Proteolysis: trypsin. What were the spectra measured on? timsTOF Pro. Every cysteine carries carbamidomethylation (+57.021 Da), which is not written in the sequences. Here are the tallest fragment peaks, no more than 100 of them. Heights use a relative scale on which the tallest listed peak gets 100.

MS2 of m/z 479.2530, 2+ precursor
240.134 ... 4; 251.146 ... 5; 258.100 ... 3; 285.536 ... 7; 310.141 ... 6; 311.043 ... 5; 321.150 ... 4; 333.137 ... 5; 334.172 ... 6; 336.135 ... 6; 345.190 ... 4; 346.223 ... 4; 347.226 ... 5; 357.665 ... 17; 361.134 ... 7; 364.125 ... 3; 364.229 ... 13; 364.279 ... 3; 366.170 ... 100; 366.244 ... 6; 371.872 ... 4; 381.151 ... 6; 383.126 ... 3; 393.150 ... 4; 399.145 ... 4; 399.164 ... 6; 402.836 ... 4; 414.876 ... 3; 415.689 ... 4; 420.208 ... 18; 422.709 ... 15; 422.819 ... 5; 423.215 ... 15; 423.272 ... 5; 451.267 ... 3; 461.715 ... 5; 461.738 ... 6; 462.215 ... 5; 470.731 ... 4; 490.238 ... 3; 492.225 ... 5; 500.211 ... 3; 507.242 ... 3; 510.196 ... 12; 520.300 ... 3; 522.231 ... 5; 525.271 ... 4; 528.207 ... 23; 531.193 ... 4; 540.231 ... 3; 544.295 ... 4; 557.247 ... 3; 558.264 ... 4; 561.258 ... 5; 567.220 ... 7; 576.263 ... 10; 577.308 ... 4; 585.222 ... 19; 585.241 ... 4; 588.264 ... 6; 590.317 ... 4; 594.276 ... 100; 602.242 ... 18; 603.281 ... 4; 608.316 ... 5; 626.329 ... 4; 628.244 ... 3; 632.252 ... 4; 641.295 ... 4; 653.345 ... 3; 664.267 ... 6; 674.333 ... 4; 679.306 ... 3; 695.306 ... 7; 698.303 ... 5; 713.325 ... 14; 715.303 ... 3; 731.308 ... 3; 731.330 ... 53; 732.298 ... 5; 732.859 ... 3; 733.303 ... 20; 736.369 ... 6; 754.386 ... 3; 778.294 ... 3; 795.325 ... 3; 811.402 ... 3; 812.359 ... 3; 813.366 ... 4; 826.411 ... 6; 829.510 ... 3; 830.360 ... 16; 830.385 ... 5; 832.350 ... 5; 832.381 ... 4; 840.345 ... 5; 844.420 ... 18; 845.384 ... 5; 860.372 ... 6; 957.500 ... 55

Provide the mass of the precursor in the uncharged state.
From (m/z − 1.00728) × 2 we get 956.491 Da.

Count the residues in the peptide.
9 residues long.

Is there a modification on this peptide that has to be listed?
Nope.

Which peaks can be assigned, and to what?
y4	420.208
y5 +S	507.242
y6 +S	594.276
y7 +H	731.330
y7^2	366.170
y8 +L	844.420
y8^2	422.709
b3 +LLH	364.229
b4 +S	451.267
b7 +SSE	754.386
b8 +G	811.402
y6-H2O	576.263
y7-H2O	713.325
y8-H2O	826.411
b3-H2O	346.223
b7-H2O	736.369
a4	423.272
p-NH3^2	470.731
p	957.500
internal-SSEG	361.134
internal-HSSS	399.164
y8^2+i	423.215

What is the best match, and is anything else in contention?
#1 LLHSSSEGK (confidence 0.99)

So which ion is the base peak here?
m/z 594.276 is identified as y6, representing the last 6 residues (SSSEGK), charge 1+.